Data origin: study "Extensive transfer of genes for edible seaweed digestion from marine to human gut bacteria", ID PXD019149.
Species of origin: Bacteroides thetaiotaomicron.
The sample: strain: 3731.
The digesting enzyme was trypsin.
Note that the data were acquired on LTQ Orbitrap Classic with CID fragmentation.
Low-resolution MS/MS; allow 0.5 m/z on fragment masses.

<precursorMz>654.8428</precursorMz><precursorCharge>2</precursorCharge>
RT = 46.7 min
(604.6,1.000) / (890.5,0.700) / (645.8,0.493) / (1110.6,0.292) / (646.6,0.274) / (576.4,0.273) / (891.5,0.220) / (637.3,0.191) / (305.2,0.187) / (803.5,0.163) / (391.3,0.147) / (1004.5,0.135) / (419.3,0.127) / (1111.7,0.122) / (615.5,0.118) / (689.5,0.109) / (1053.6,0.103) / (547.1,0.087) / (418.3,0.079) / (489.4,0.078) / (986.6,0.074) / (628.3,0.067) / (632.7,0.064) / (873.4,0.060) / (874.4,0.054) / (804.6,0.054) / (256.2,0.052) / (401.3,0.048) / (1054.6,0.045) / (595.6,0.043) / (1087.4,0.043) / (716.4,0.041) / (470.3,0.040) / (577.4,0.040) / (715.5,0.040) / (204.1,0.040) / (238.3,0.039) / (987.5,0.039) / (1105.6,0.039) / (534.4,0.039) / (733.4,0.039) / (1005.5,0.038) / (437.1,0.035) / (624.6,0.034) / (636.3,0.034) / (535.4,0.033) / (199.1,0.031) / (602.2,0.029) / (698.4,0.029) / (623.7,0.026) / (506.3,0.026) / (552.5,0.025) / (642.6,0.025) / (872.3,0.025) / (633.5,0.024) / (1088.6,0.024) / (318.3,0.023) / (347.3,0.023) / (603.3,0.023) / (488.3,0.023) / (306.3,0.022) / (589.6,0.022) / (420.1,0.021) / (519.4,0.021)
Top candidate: TPGYSNLSAITGK 99%
Molecular formula: C57H93N15O20
Monoisotopic mass: 1307.6721 Da
Precursor error: -0.8 ppm
Bonds covered: 11 of 12
Measured neutral mass: 1307.671 Da
Peak identities:
- 204.1: y2+
- 305.2: y3+
- 418.3: y4+
- 489.4: y5+
- 576.4: y6+
- 689.5: y7+
- 803.5: y8+
- 890.5: y9+
- 1053.6: y10+
- 1110.6: y11+
- 604.6: y12++
- 199.1: b2+
- 256.2: b3+
- 419.3: b4+
- 506.3: b5+
- 733.4: b7+
- 1004.5: b10+
- 1105.6: b11+
- 238.3: b3-H2O+
- 488.3: b5-H2O+
- 602.2: b6-H2O+
- 716.4: b7-NH3+
- 986.6: b10-H2O+
- 391.3: a4+
- 645.8: precursor-H2O++
- 420.1: b4+ isotope
- 577.4: y6+ isotope
- 804.6: y8+ isotope
- 1005.5: b10+ isotope
- 1054.6: y10+ isotope
- 1111.7: y11+ isotope